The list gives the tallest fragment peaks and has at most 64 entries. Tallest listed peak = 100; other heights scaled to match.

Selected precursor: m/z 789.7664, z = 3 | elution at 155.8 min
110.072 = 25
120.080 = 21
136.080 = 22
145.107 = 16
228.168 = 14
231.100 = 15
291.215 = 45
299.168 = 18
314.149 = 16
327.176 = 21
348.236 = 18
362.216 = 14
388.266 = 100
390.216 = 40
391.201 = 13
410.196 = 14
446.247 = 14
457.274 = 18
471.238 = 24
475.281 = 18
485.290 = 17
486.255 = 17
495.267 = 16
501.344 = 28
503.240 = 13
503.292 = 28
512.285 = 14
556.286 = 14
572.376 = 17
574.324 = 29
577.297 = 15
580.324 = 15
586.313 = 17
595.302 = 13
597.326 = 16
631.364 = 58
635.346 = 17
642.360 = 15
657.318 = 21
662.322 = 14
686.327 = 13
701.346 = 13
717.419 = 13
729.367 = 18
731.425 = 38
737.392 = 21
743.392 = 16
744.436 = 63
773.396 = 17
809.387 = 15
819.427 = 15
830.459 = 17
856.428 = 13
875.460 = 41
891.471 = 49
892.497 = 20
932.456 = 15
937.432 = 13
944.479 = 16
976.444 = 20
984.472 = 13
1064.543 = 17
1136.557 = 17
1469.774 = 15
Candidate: (+144.10)-ASSIAGLM(+15.99)ITTEAMVTELPK(+144.10)
Confidence in the match: fairly high, 90%
Alternative assignments: none in contention
Precursor mass error: +3.9 ppm; Bonds covered: 9 of 19; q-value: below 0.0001; Observed mass: 2366.277 Da
Fragment matches:
388.266  y2
744.436  b7
631.364  b6
891.471  b8
291.215  y1
390.216  b3
574.324  b5
503.292  b4
501.344  y3
485.290  b4-H2O
145.107  tag ion
362.216  a3

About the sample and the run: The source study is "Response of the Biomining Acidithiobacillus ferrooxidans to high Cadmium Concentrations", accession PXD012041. Species: Acidithiobacillus ferrooxidans ATCC 53993. Conditions of this sample: strain: ATCC 53993; material: cells; itraq mix: control (114), adapted to 100 mM CdSO4 (115), 60 min shock in 75 mM CdSO4 (116). Enzyme: trypsin. The instrument used was TripleTOF 5600.